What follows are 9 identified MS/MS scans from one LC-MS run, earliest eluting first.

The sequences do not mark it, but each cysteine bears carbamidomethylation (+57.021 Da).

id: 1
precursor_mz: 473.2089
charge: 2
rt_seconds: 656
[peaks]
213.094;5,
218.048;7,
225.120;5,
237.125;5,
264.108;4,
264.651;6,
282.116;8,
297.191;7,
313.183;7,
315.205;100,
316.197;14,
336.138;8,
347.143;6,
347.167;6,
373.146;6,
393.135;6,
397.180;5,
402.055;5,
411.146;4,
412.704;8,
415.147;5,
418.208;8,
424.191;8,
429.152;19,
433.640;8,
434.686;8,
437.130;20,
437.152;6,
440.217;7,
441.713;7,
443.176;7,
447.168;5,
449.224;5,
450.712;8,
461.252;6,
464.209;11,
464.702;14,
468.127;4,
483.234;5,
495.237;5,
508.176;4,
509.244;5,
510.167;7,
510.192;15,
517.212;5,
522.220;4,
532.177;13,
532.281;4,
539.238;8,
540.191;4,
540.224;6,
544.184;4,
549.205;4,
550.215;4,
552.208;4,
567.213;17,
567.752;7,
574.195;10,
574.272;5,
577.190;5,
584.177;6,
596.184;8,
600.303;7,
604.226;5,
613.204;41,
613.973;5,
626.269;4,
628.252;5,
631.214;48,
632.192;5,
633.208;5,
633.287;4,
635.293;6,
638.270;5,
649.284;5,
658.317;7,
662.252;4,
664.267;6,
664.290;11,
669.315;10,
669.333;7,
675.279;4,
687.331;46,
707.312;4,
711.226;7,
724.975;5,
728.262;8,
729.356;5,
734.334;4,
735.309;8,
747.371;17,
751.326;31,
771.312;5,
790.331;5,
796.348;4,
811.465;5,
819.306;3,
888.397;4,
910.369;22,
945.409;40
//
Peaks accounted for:
315.205: y3
664.290: y6
751.326: y7
888.397: y8
282.116: b3
429.152: b4
631.214: b6
728.262: b7
297.191: y3-H2O
687.331: y7-CH4SO
264.108: b3-H2O
411.146: b4-H2O
567.213: b6-CH4SO
613.204: b6-H2O
664.267: b7-CH4SO
464.209: prec-H2O++
464.702: prec-NH3++
945.409: prec
437.130: internal-SM[+15.9949]SD
Best hit: GHSM[+15.9949]SDPAK
Assignment confidence: 99%
Other possibilities: -
Modifications: oxidation on M4 | Precursor error: +1.1 ppm | Intensity explained: 46% | Bonds covered: 6 of 8 | Source protein: Pyruvate dehydrogenase E1 component subunit alpha (pdhA, A0A0H3C8U6)

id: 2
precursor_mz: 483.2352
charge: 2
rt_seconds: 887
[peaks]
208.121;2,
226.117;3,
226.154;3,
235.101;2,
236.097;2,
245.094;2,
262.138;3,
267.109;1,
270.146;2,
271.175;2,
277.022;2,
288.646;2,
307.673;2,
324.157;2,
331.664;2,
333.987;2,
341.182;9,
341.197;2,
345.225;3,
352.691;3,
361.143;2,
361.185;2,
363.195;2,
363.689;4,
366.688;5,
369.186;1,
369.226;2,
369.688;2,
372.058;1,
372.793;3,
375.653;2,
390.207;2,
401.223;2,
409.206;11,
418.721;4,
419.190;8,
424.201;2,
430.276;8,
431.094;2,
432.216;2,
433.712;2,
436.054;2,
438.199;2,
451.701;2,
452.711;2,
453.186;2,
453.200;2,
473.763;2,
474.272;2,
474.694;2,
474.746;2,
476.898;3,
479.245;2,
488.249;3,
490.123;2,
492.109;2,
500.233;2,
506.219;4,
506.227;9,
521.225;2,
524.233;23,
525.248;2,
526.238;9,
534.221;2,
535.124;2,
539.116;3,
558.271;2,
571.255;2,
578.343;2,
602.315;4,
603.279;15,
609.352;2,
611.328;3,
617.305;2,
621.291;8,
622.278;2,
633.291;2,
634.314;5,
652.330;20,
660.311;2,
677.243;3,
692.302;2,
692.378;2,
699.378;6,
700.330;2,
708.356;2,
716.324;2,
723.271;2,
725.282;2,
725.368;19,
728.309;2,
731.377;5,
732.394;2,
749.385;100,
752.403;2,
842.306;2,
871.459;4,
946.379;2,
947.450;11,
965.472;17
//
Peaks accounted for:
262.138: y2
409.206: y3
524.233: y4
652.330: y5
749.385: y6
506.227: y4-H2O
634.314: y5-H2O
731.377: y6-H2O
366.688: y6-NH3++
424.201: y7-NH3++
341.182: internal-DPK
488.249: internal-PKDF
603.279: internal-PKDFD
Best hit: TDPKDFDK
Assignment confidence: 90%
Other possibilities: -
Modifications: none | Precursor error: +5.9 ppm | Intensity explained: 45% | Bonds covered: 5 of 7 | Source protein: Outer membrane protein (CCNA_03678, A0A0H3CFM0)

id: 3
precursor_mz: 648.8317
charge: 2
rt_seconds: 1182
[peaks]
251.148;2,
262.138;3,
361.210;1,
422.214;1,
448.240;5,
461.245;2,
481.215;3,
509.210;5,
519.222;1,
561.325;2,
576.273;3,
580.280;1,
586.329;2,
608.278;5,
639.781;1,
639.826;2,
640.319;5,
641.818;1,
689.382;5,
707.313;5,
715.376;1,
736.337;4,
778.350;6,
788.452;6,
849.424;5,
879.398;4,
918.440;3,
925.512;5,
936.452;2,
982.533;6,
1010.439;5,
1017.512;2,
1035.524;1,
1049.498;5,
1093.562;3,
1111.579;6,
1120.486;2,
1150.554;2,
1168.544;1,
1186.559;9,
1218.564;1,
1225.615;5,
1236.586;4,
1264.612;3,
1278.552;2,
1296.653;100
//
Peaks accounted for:
262.138: y2
361.210: y3
448.240: y4
561.325: y5
689.382: y6
788.452: y7
925.512: y8
982.533: y9
1111.579: y10
1225.615: y11
509.210: b5
608.278: b6
736.337: b7
849.424: b8
936.452: b9
1035.524: b10
1150.554: b11
1093.562: y10-H2O
918.440: b9-H2O
1017.512: b10-H2O
481.215: a5
580.280: a6
639.826: prec-H2O++
640.319: prec-NH3++
1296.653: prec
422.214: internal-GHVQ
Best hit: ANEGHVQISVDK
Assignment confidence: 99%
Other possibilities: -
Modifications: none | Precursor error: +1.4 ppm | Intensity explained: 76% | Bonds covered: 11 of 11 | Source protein: Peptidase, M14 family (CCNA_00313, A0A0H3C5L8)

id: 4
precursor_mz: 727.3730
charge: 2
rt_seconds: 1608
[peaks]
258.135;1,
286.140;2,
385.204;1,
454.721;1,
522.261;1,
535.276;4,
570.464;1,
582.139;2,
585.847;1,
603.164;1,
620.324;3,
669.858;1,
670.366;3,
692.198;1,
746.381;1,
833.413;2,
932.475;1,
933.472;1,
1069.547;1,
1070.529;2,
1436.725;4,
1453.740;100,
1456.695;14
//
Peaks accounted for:
746.381: y6
833.413: y7
932.475: y8
1069.547: y9
535.276: y9++
669.858: y12++
286.140: b3
385.204: b4
522.261: b5
1453.740: prec
Best hit: DGLVHVSQISNER
Assignment confidence: 90%
Other possibilities: -
Modifications: none | Precursor error: -0.5 ppm | Intensity explained: 77% | Bonds covered: 6 of 12 | Source protein: Polyribonucleotide nucleotidyltransferase (pnp, B8GWZ0)

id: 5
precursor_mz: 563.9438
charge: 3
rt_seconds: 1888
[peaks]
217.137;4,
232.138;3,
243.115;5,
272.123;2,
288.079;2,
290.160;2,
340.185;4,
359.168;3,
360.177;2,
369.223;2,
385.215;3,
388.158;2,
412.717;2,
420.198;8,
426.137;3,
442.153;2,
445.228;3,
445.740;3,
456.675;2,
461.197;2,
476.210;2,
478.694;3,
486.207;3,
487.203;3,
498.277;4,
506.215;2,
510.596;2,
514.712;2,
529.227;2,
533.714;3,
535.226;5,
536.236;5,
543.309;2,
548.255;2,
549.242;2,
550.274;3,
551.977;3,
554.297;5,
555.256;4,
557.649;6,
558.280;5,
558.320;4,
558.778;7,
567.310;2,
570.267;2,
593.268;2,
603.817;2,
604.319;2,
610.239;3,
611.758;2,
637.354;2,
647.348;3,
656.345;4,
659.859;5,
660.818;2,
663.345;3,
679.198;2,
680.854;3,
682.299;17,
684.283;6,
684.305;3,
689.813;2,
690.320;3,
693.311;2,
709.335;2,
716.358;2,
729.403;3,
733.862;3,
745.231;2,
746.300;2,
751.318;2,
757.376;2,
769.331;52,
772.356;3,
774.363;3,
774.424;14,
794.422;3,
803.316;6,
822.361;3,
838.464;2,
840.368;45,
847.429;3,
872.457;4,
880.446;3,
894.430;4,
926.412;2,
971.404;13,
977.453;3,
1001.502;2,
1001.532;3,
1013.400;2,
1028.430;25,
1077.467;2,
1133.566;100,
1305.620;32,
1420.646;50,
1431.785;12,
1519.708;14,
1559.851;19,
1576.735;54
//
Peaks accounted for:
774.424: y7
445.228: y8++
1133.566: y10
1305.620: y12
1420.646: y13
1519.708: y14
1576.735: y15
498.277: y4-NH3
656.345: y6-NH3
558.778: y10-NH3++
272.123: internal-GVD
Best hit: LGVDGDPFDTASPSRR
Assignment confidence: 90%
Other possibilities: -
Modifications: none | Precursor error: -1.3 ppm | Intensity explained: 40% | Bonds covered: 7 of 15 | Source protein: FtsZ-localized protein C (fzlC, A0A0H3C3S1)
Likely co-fragmented peptide: VGMASFDMNR, charge 2, m/z 564.25; its peaks: y4 535.226, y5 682.299, y6 769.331, y7 840.368, y8 971.404, y9 1028.430

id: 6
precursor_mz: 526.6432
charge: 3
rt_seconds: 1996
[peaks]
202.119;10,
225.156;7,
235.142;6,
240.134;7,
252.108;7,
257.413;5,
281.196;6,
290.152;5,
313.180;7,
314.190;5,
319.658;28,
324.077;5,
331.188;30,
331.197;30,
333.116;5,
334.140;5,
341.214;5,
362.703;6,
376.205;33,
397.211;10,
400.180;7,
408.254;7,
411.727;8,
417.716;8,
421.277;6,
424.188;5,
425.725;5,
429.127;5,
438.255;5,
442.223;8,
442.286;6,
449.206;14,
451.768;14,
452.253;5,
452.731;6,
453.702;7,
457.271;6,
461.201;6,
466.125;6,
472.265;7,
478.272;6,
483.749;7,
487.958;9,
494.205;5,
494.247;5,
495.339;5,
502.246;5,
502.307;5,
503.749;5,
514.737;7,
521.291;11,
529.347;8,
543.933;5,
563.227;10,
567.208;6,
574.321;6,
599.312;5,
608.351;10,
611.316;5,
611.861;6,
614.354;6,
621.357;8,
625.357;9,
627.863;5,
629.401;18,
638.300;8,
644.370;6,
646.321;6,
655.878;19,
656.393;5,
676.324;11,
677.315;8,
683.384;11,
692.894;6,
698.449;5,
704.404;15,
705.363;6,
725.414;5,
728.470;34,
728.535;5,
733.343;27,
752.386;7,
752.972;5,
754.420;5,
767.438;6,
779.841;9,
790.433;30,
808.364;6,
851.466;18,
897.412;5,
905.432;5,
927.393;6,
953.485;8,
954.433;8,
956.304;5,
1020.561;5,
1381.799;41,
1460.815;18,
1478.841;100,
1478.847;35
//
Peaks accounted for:
331.197: y3
629.401: y6
728.470: y7
421.277: y8++
655.878: y12++
1381.799: y13
1478.847: y14
425.725: b8++
611.861: y11-NH3++
1460.815: y14-H2O
240.134: internal-PAA
290.152: internal-AAF
638.300: internal-PAAFNH
Best hit: VPAAFNHLVGLKPSK
Assignment confidence: 99%
Other possibilities: -
Modifications: none | Precursor error: -0.7 ppm | Intensity explained: 22% | Bonds covered: 7 of 14 | Source protein: Allophanate hydrolase (CCNA_01906, A0A0H3CAL6)

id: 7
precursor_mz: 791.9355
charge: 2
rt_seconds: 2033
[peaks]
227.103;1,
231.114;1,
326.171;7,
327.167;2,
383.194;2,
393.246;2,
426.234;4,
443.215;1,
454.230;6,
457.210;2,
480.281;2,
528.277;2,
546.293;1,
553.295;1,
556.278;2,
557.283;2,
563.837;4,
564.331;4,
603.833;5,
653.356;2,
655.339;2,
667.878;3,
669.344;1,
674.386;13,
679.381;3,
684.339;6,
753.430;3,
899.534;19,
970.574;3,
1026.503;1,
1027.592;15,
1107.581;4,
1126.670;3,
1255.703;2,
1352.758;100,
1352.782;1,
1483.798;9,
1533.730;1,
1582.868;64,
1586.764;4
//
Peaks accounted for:
393.246: y3
480.281: y4
674.386: y6
899.534: y8
970.574: y9
1027.592: y10
1126.670: y11
563.837: y11++
1255.703: y12
1352.758: y13
1483.798: y14
231.114: b2
457.210: b4
556.278: b5
684.339: b7
669.344: b13++
667.878: y13-H2O++
1582.868: prec
227.103: internal-PE
326.171: internal-PEV
383.194: internal-PEVG
454.230: internal-PEVGA
528.277: internal-PPSFV
Best hit: VMPEVGAPKPPSFVK
Assignment confidence: 99%
Other possibilities: -
Modifications: none | Precursor error: -1.5 ppm | Intensity explained: 86% | Bonds covered: 11 of 14 | Source protein: M16 family peptidase (CCNA_02661, A0A0H3CB39)

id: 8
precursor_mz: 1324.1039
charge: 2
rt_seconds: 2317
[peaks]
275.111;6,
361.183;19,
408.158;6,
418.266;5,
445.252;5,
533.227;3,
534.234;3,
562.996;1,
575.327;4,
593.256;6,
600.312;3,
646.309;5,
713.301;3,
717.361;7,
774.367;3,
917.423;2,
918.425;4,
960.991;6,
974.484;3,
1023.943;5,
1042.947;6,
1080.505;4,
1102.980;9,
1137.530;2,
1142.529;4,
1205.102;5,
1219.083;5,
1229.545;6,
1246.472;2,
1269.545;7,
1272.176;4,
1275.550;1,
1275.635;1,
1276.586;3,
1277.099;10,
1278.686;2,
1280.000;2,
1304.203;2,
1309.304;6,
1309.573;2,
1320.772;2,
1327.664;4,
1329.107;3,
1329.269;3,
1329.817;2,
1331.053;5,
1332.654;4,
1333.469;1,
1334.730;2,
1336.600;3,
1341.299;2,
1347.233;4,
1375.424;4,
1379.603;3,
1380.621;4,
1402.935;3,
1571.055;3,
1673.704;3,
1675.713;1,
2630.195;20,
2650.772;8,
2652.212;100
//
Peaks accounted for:
361.183: y3
533.227: y5
646.309: y6
717.361: y7
917.423: y9
1080.505: y10
1379.603: y13
1673.704: y15
445.252: b4
974.484: b9
1137.530: b10
1042.947: y19-NH3++
Best hit: SILMTGYAHYMGNQYAEAIGDADR
Assignment confidence: 90%
Other possibilities: -
Modifications: none | Precursor error: +3.4 ppm | Intensity explained: 17% | Bonds covered: 10 of 23 | Source protein: Outer membrane protein assembly factor BamD (bamD, Q9A6U9)

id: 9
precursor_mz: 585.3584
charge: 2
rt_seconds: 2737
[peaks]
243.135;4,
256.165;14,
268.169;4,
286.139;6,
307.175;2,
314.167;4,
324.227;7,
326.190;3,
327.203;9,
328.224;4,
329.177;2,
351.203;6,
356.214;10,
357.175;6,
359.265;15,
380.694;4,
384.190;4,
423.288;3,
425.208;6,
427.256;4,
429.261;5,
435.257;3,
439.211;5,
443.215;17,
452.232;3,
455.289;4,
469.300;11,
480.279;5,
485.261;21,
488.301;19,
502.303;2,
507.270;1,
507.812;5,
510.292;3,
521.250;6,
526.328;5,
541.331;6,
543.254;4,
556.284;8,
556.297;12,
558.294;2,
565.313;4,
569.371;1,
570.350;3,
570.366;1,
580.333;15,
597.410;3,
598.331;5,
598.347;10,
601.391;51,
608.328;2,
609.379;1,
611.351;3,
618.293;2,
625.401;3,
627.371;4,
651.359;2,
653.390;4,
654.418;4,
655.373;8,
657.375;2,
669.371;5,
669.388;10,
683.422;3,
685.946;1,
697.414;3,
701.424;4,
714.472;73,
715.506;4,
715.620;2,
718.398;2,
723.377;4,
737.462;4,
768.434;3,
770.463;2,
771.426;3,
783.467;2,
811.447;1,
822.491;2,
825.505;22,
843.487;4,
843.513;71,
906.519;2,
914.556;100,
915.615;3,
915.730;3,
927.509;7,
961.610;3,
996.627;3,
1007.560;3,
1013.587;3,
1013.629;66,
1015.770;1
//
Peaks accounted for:
359.265: y3
488.301: y4
601.391: y5
714.472: y6
843.513: y7
914.556: y8
1013.629: y9
256.165: b3
327.203: b4
811.447: b8
825.505: y7-H2O
906.519: b9-H2O
243.135: internal-EL
427.256: internal-AELI
455.289: internal-IEIV
469.300: internal-LIEI
485.261: internal-ELIE
Best hit: GVVAELIEIVK
Assignment confidence: 99%
Other possibilities: -
Modifications: none | Precursor error: -3.8 ppm | Intensity explained: 60% | Bonds covered: 7 of 10 | Source protein: Signal peptidase I (CCNA_01629, A0A0H3C8K1)

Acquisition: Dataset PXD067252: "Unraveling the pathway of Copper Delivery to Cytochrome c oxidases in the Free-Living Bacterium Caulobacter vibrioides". Sample from Caulobacter vibrioides NA1000. Experimental condition: strain: NA1000; material: whole cells. Proteolysis was carried out with trypsin. Data acquired on timsTOF Pro.